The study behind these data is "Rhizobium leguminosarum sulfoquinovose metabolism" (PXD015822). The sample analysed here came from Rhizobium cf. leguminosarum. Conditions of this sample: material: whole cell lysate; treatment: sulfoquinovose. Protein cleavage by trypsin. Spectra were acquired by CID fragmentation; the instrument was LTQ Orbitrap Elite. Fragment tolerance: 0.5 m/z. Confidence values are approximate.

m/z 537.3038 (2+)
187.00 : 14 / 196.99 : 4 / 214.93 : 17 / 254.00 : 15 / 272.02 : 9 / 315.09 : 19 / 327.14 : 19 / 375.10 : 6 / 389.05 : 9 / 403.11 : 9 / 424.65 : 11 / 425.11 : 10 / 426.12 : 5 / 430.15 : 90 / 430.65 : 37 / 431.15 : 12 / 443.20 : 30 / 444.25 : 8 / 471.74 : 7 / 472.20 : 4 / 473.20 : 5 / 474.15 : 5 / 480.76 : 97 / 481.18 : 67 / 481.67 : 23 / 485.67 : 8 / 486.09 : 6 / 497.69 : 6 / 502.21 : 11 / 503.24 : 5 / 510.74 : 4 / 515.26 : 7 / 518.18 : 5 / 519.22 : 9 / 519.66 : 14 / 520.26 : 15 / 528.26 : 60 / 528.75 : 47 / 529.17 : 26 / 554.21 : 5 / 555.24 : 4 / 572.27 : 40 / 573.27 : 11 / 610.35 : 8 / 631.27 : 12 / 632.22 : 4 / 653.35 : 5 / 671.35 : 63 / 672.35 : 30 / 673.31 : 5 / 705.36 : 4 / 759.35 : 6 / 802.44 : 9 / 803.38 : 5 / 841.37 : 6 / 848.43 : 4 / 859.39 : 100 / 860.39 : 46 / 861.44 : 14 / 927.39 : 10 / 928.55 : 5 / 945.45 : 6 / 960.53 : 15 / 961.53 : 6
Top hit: ITGMVEKPAK
Confidence in the match: 0.99
Chemical formula: C47H84N12O14S
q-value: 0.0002
Annotation: 187.00 [a2], 196.99 [b2-18], 214.93 [b2], 254.00 [b3-18], 272.02 [b3], 315.09 [y3], 327.14 [y6-18^2], 375.10 [a4], 403.11 [b4], 430.15 [y8^2], 443.20 [y4], 444.25 [y4+i], 480.76 [y9^2], 502.21 [b5], 503.24 [b5+i], 528.26 [precursor-18^2], 554.21 [y5-18], 572.27 [y5], 573.27 [y5+i], 631.27 [b6], 632.22 [b6+i], 653.35 [y6-18], 671.35 [y6], 672.35 [y6+i], 759.35 [b7], 802.44 [y7], 803.38 [y7+i], 841.37 [y8-18], 859.39 [y8], 860.39 [y8+i], 927.39 [b9], 928.55 [b9+i], 960.53 [y9], 961.53 [y9+i]